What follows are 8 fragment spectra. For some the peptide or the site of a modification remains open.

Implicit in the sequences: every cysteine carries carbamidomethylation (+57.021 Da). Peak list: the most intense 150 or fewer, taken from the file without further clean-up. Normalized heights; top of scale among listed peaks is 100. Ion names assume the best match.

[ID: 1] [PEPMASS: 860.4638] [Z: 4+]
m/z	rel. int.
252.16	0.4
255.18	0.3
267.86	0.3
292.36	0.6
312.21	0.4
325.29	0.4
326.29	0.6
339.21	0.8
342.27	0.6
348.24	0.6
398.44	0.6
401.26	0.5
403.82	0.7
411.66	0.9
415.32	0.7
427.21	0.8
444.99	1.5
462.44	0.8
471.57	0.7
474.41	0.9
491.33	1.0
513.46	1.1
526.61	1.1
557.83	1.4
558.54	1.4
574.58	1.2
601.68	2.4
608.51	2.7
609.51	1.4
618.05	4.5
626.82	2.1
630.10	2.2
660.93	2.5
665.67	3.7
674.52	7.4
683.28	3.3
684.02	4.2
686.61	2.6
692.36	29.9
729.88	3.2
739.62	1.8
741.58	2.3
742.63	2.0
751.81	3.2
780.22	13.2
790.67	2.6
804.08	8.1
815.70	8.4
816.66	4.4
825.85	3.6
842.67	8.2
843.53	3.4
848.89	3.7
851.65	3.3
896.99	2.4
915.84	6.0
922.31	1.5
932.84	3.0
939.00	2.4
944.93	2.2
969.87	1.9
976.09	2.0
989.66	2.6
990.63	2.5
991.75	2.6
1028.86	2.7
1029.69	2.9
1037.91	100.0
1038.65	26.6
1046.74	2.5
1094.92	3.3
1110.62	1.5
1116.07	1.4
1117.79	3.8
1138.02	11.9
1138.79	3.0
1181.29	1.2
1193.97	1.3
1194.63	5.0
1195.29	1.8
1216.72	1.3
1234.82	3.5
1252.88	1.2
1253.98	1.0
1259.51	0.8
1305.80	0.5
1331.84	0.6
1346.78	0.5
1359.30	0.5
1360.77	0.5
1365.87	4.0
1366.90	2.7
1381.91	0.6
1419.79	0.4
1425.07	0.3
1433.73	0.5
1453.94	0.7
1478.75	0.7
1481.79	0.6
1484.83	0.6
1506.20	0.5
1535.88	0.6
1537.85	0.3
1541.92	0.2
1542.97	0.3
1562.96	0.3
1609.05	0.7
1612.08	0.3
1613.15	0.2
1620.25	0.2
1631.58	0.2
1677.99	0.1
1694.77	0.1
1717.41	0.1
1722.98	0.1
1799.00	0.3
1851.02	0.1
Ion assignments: 741.58 -> y6, 991.75 -> y8 +HL, 630.10 -> y11++ +GPL, 780.22 -> y14++ +GEN, 815.70 -> y15++ +A, 1037.91 -> y19++, 692.36 -> y19+++, 729.88 -> y20+++ +L, 1138.02 -> y21++ +S, 608.51 -> b6, 626.82 -> b12++, 1365.87 -> b13 +L, 683.28 -> b13++, 609.51 -> b6 iso1, 1366.90 -> b13 iso1
Potential peptides:
1. K[Label:13C(6)15N(2)]DLSGVSQTQISLPFISAGENGPLHLEVNLTR[Label:13C(6)15N(4)], high
Mods: a heavy SILAC label on K1 and a heavy SILAC label on R32 | Matched intensity: 49%

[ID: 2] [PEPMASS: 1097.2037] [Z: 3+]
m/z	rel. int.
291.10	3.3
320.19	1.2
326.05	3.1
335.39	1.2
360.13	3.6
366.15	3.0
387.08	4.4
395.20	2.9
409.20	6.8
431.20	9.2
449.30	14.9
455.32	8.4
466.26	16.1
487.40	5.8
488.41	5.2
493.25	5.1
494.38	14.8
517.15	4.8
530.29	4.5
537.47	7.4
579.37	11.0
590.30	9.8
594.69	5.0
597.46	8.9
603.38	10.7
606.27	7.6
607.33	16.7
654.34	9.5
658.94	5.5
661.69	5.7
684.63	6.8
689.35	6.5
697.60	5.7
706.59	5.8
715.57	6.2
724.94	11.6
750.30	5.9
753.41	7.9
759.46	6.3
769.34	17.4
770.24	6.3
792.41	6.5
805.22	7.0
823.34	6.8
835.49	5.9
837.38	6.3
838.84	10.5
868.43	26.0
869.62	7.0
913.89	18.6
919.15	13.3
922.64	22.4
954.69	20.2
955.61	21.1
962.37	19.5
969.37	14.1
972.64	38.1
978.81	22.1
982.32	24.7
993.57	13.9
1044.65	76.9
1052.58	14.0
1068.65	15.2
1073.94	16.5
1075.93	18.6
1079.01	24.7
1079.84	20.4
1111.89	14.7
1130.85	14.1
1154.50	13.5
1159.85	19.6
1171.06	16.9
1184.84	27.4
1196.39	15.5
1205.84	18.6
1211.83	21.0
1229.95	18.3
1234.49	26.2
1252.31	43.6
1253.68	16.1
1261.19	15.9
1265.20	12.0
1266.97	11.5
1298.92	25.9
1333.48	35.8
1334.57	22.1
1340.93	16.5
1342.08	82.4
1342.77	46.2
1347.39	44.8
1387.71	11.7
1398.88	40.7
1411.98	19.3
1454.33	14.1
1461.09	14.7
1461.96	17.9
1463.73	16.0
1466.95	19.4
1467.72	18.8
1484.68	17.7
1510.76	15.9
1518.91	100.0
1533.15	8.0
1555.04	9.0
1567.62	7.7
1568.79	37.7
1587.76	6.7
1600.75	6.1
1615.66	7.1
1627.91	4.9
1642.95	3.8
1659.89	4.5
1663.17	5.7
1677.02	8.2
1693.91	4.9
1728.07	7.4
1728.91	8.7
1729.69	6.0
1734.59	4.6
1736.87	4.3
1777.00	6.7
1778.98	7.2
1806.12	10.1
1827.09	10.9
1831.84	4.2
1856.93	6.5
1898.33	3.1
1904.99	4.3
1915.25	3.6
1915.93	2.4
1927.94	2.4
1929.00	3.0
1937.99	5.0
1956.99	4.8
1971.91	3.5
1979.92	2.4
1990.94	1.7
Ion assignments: 597.46 -> y5, 769.34 -> y7 +GD, 868.43 -> y8 +V, 955.61 -> y9 +S, 1068.65 -> y10 +L, 1205.84 -> y11 +H, 1463.73 -> y13 +EE, 1677.02 -> y15 +NV, 838.84 -> y15++, 1904.99 -> y17 +VE, 1184.84 -> y21++, 1234.49 -> y22++ +V, 1298.92 -> y23++ +E, 1342.08 -> y24++ +S, 1398.88 -> y25++ +I, 494.38 -> b5, 607.33 -> b6 +I, 922.64 -> b9 +SEV, 993.57 -> b10 +A, 1484.68 -> b14, 1827.09 -> b17 +ENV, 913.89 -> b17++, 1111.89 -> b20++ +EEH, 1211.83 -> b22++ +LS, 1261.19 -> b23++ +V, 1347.39 -> b25++ +GD, 1411.98 -> b26++ +E, 1461.09 -> b27++ +V, 1518.91 -> b28++ +D, 1659.89 -> y15-NH3, 972.64 -> y26-H2O+++, 1937.99 -> b18-H2O, 1252.31 -> b23-H2O++, 579.37 -> y5-H2O or a6, 978.81 -> b18++ or y26+++, 770.24 -> y7 iso1, 869.62 -> y8 iso1
Potential peptides:
1. SGLVHISEVADNYVENVEEHLSVGDEVDVK[Label:13C(6)15N(2)], very high
Mods: a heavy SILAC label on K30 | Matched intensity: 44%

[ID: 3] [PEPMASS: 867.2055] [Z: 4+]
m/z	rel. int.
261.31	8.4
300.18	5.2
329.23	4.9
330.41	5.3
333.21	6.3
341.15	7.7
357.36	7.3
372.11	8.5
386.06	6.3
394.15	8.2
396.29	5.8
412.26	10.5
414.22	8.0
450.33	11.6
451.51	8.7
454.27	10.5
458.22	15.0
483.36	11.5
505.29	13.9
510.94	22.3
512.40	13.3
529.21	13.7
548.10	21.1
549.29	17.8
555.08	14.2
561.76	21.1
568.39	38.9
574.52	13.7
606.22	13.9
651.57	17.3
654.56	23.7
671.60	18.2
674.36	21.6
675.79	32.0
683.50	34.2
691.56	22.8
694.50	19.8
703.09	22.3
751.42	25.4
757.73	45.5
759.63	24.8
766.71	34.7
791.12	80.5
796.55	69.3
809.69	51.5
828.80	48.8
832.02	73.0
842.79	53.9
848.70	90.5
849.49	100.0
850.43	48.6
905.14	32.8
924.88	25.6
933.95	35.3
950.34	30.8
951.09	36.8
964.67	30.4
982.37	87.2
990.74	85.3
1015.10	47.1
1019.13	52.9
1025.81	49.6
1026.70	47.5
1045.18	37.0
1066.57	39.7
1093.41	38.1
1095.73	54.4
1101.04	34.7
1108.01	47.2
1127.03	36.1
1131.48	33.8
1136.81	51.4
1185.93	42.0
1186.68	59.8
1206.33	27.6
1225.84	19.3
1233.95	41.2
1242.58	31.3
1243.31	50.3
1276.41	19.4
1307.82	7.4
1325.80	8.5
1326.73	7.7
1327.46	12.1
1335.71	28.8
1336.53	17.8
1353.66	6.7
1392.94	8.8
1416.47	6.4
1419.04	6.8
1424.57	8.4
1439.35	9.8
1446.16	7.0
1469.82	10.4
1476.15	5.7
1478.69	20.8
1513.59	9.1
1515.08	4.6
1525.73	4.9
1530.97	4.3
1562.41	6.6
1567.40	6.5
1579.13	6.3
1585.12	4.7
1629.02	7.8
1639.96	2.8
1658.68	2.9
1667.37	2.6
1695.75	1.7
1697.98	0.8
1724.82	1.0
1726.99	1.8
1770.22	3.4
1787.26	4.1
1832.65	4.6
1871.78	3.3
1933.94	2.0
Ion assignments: 412.26 -> y3 +EQK[Label:13C(6)15N(2)], 568.39 -> y5 +GV, 683.50 -> y6 +D, 796.55 -> y7 +L, 982.37 -> y8 +W, 1095.73 -> y9 +L, 1446.16 -> y26++, 505.29 -> b5, 848.70 -> b17++, 905.14 -> b18++ +L, 933.95 -> b19++ +G, 1015.10 -> b20++ +Y, 1136.81 -> b22++ +DQ, 1242.58 -> b24++ +VL, 1335.71 -> b25++ +W, 1478.69 -> b28++ +LDG, 394.15 -> y3-H2O, 1233.95 -> b24-H2O++, 964.67 -> y26+++ or y8-H2O
Potential peptides:
1. VAGNYAASLLAQTNANK[Label:13C(6)15N(2)]LGYDQVLWLDGVEQK[Label:13C(6)15N(2)], very high
Mods: a heavy SILAC label on K17 and a heavy SILAC label on K32 | Matched intensity: 26%

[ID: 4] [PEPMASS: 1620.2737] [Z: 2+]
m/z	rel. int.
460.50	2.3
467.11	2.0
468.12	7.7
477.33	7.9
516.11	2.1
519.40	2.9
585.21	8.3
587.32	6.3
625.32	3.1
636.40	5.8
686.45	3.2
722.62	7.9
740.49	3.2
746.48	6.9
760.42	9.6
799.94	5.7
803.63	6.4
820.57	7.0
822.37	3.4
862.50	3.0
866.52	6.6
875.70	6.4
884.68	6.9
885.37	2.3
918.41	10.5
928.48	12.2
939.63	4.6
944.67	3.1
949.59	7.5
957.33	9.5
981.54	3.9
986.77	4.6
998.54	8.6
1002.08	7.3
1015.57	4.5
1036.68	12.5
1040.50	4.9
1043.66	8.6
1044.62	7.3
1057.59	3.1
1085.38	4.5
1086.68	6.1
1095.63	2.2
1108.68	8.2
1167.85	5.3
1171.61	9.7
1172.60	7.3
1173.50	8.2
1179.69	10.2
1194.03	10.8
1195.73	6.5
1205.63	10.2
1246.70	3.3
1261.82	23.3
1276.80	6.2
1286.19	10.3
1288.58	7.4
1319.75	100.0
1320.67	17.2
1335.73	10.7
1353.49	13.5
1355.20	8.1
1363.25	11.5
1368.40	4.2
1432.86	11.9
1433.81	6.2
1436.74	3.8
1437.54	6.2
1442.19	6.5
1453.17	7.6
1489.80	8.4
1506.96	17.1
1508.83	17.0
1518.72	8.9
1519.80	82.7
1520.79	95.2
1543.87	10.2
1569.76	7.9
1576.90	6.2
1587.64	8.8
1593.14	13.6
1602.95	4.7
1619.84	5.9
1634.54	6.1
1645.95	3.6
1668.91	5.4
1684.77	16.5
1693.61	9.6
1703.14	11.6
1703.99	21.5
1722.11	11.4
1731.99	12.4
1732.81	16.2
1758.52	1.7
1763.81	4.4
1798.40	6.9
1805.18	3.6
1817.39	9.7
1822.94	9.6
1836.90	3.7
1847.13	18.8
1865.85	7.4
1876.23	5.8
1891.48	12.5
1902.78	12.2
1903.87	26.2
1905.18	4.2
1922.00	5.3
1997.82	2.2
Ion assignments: 928.48 -> y8, 1043.66 -> y9 +D, 1172.60 -> y10 +E, 1319.75 -> y11 +F, 1432.86 -> y12 +I, 1519.80 -> y13 +S, 1731.99 -> y15 +LV, 866.52 -> y15++, 1847.13 -> y16 +D, 686.45 -> b8, 1015.57 -> b11 +DTL, 1508.83 -> b15, 884.68 -> b10-H2O, 998.54 -> b11-NH3, 1703.99 -> b17-NH3, 1320.67 -> y11 iso1, 1433.81 -> y12 iso1, 1520.79 -> y13 iso1, 1732.81 -> y15 iso1
Potential peptides:
1. GGTTQAGLDTLSQYDLVSIFEDCLNAAVDR[Label:13C(6)15N(4)], moderate

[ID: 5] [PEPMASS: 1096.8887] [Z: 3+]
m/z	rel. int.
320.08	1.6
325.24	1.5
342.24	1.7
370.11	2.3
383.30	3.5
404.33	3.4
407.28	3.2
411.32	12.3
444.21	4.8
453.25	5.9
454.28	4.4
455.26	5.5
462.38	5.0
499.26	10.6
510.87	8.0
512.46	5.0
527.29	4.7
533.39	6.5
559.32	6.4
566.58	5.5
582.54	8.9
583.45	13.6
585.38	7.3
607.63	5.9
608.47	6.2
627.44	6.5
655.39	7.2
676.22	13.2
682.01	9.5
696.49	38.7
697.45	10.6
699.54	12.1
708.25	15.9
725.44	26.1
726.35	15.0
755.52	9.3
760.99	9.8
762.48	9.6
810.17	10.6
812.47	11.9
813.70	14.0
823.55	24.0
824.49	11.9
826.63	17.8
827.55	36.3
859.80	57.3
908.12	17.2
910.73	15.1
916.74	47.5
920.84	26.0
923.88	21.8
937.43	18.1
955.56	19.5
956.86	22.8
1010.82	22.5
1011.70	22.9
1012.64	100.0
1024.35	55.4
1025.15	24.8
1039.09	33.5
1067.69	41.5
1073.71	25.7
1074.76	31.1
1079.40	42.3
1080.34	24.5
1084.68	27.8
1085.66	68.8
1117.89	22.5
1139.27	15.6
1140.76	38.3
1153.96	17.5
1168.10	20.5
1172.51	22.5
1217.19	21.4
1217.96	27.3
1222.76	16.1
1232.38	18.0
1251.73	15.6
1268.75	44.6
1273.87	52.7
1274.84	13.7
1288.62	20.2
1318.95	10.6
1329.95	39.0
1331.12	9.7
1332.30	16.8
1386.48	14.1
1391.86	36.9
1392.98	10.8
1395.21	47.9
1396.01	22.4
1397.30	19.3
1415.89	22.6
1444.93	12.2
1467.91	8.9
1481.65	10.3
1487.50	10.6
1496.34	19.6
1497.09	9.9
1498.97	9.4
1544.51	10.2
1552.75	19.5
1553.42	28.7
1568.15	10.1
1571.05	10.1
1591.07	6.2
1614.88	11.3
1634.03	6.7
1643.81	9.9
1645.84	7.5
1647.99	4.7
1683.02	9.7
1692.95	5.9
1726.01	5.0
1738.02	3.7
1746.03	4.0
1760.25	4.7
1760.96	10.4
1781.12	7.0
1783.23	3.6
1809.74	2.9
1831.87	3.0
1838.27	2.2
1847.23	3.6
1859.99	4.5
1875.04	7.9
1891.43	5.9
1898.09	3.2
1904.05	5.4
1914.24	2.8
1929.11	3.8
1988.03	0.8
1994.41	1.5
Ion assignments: 411.32 -> y3 +LLR[Label:13C(6)15N(4)], 512.46 -> y4 +T, 827.55 -> y7 +NSN, 955.56 -> y8 +Q, 1012.64 -> y9 +G, 1140.76 -> y10 +Q, 1268.75 -> y12 +GA, 1415.89 -> y13 +F, 1643.81 -> y15 +DL, 1010.82 -> y18++ +VNY, 1217.96 -> y22++, 920.84 -> y25+++ +HTS, 383.30 -> b4, 1085.66 -> b10, 1645.84 -> b15, 823.55 -> b15++, 1760.96 -> b16 +D, 937.43 -> b17++ +L, 1139.27 -> b21++, 1288.62 -> b24++ +GQN, 1332.30 -> b25++ +S, 1496.34 -> b28++ +NTL, 1552.75 -> b29++ +L, 608.47 -> y5-H2O, 696.49 -> y6-NH3, 813.70 -> y15-H2O++, 1904.05 -> y17-NH3, 1444.93 -> y26-H2O++, 1067.69 -> b10-H2O, 1222.76 -> b23-H2O++, 1487.50 -> b28-H2O++, 1251.73 -> b12-H2O or y12-NH3, 697.45 -> y6-NH3 iso1
Potential peptides:
1. GLIVFHTSTEPSVNYDLFGAQGQNSNTLLR[Label:13C(6)15N(4)], very high
Mods: a heavy SILAC label on R30 | Matched intensity: 35%

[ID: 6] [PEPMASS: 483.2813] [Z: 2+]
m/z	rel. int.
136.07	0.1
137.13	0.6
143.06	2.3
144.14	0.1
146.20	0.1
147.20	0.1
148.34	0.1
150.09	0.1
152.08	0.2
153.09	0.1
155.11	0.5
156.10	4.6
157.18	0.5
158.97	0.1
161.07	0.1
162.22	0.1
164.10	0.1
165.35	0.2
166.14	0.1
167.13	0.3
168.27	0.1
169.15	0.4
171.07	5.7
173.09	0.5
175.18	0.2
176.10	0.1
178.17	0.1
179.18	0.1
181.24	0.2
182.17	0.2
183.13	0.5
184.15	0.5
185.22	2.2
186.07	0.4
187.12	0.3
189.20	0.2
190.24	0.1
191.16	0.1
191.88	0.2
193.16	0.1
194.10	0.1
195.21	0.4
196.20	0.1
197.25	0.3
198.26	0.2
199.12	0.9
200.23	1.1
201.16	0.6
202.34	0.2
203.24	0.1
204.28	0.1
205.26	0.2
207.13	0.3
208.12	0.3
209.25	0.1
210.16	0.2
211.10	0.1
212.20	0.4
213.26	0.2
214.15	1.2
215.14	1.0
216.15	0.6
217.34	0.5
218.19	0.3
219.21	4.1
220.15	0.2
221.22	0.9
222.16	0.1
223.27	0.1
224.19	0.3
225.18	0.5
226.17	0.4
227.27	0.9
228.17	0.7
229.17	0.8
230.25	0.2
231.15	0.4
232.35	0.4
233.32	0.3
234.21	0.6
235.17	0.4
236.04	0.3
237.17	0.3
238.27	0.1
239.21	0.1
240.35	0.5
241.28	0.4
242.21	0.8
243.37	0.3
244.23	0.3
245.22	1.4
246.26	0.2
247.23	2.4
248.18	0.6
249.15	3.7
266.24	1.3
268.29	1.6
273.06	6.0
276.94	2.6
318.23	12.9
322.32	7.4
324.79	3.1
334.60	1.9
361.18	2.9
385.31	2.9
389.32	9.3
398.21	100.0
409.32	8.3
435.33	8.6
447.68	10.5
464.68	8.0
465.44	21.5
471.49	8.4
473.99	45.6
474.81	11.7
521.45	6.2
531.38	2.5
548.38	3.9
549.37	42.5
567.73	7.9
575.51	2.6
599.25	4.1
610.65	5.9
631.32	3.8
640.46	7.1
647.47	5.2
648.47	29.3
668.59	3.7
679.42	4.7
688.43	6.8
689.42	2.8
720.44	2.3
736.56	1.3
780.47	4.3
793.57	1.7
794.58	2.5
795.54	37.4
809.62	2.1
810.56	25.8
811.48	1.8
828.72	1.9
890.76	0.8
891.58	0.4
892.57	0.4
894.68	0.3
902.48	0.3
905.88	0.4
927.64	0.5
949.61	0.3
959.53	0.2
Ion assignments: 156.10 -> y1 +H, 322.32 -> y2 +R[Label:13C(6)15N(4)], 435.33 -> y3 +I, 549.37 -> y4 +N, 648.47 -> y5 +V, 324.79 -> y5++, 795.54 -> y6 +F, 398.21 -> y6++, 447.68 -> y7++ +V, 171.07 -> b2 +AV, 318.23 -> b3 +F, 531.38 -> b5 +VN, 810.56 -> b7 +IR[Label:13C(6)15N(4)], 631.32 -> y5-NH3, 389.32 -> a4, 473.99 -> precursor-H2O++, 811.48 -> b7 iso1
Potential peptides:
1. AVFVNIR[Label:13C(6)15N(4)]H, very high
Mods: a heavy SILAC label on R7 | Matched intensity: 63%

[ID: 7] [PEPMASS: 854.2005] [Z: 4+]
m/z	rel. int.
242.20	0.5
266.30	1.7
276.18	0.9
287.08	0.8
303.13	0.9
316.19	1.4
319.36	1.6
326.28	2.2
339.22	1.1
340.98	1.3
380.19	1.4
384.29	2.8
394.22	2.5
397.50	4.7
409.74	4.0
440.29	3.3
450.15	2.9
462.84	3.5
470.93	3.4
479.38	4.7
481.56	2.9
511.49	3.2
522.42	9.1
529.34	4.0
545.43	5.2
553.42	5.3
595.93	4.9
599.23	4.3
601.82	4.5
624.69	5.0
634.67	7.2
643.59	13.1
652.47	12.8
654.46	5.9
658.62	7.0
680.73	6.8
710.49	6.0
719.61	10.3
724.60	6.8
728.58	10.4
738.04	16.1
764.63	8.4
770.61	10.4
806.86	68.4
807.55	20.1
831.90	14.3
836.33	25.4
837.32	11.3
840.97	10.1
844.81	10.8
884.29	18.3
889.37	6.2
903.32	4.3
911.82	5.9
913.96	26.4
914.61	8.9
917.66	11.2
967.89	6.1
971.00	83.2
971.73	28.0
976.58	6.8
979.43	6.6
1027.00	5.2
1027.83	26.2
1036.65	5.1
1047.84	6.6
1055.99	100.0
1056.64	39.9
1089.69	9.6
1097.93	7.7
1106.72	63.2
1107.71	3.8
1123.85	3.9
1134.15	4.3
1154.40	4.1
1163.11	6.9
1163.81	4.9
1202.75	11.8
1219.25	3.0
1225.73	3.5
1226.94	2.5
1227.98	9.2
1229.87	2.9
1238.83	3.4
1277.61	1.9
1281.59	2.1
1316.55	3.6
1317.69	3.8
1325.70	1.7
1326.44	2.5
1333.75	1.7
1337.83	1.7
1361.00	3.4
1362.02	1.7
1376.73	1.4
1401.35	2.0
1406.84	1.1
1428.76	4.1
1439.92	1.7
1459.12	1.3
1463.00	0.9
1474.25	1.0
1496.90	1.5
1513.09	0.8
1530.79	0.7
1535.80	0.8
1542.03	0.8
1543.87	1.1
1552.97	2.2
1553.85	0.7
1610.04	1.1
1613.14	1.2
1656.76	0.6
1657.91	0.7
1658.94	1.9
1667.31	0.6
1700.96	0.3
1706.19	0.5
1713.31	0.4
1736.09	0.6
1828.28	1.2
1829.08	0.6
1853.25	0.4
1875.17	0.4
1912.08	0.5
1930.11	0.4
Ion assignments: 913.96 -> y16++, 971.00 -> y17++ +N, 1027.83 -> y18++ +I, 1106.72 -> y20++ +TG, 1163.11 -> y21++ +I, 1227.98 -> y22++ +E, 884.29 -> y24+++ +PV, 479.38 -> b5, 764.63 -> b8 +PST, 1089.69 -> b11 +PVE, 545.43 -> b11++, 1202.75 -> b12 +I, 652.47 -> b13++ +T, 1361.00 -> b14 +G, 643.59 -> b13-H2O++, 728.58 -> b15-H2O++, 806.86 -> y14++ or b24-H2O+++, 1055.99 -> y19++ or y30+++, 1362.02 -> b14 iso1
Potential peptides:
1. IK[Label:13C(6)15N(2)]TAGPSTPVEITGINDVPQAGDR[Label:13C(6)15N(4)]FVVFSDEK[Label:13C(6)15N(2)], very high
Mods: a heavy SILAC label on K2, a heavy SILAC label on R24 and a heavy SILAC label on K32 | Matched intensity: 50%

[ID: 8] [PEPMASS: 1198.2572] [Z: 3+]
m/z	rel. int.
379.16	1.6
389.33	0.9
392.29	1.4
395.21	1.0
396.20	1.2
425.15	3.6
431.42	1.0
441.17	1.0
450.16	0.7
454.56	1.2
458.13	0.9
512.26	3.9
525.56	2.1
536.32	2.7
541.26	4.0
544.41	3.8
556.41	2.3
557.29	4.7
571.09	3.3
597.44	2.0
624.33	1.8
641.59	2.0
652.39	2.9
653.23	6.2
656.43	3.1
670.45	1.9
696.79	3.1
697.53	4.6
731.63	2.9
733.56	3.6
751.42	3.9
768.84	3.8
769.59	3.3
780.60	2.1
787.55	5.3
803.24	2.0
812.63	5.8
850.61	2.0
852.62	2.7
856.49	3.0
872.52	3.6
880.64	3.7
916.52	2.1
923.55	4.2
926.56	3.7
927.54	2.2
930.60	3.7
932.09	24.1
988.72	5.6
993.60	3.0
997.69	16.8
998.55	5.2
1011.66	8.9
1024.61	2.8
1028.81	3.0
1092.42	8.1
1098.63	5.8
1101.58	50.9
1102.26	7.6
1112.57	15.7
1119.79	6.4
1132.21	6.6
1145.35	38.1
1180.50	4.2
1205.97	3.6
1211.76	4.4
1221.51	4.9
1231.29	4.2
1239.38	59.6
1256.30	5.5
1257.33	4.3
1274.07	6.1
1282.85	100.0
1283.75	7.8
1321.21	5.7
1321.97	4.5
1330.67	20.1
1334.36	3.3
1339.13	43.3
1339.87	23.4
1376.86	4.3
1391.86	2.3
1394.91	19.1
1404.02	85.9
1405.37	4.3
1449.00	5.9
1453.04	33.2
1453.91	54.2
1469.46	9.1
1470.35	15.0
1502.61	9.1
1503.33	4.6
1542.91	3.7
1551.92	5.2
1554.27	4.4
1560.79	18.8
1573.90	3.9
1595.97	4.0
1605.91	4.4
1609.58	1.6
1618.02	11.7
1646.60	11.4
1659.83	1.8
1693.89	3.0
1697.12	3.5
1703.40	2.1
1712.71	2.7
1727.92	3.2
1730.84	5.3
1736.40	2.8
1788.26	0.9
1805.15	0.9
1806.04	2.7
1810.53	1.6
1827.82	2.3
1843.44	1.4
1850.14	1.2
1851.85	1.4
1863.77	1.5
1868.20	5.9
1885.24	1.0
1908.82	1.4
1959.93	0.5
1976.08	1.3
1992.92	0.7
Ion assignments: 697.53 -> y7, 812.63 -> y8 +D, 926.56 -> y9 +N, 997.69 -> y10 +A, 1112.57 -> y11 +D, 1211.76 -> y12 +V, 1469.46 -> y14 +EE, 1605.91 -> y15 +K[Label:13C(6)15N(2)], 1806.04 -> y17 +TV, 932.09 -> y18++ +G, 1976.08 -> y19 +I, 988.72 -> y19++, 1101.58 -> y21++ +PE, 1145.35 -> y22++ +S, 1239.38 -> y24++ +ST, 1282.85 -> y25++ +S, 1339.13 -> y26++ +L, 1404.02 -> y27++ +E, 1453.04 -> y28++ +V, 1502.61 -> y29++ +V, 1646.60 -> y32++ +GDD, 1697.12 -> y33++ +T, 787.55 -> b8, 916.52 -> b9 +E, 1730.84 -> b17, 1334.36 -> b26++, 1449.00 -> b28++ +ND, 1394.91 -> y27-H2O++, 1011.66 -> b10-H2O, 1098.63 -> b11-H2O, 1618.02 -> y31++ or b16, 927.54 -> y9 iso1, 998.55 -> y10 iso1
Potential peptides:
1. LSTGDDVVELSSTSPEIGTVK[Label:13C(6)15N(2)]EEVDANDVEGGSLK[Label:13C(6)15N(2)], very high
Mods: a heavy SILAC label on K21 and a heavy SILAC label on K35 | Matched intensity: 60%

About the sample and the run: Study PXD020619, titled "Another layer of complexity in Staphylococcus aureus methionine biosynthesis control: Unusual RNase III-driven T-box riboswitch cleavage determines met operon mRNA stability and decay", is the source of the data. Species of origin: Staphylococcus aureus subsp. aureus str. Newman. The study examines how a T-box riboswitch and RNase III/RNase J-mediated RNA decay control the methionine biosynthesis operon metICFE-mdh in Staphylococcus aureus. For proteomics, bacteria grown in chemically defined medium without methionine were given methionine and sampled over time, both for label-free protein quantification and for protein half-life determination by a SILAC-style heavy/light arginine and lysine medium switch. Proteolytic enzyme: trypsin. Fragment tolerance: 0.5 m/z.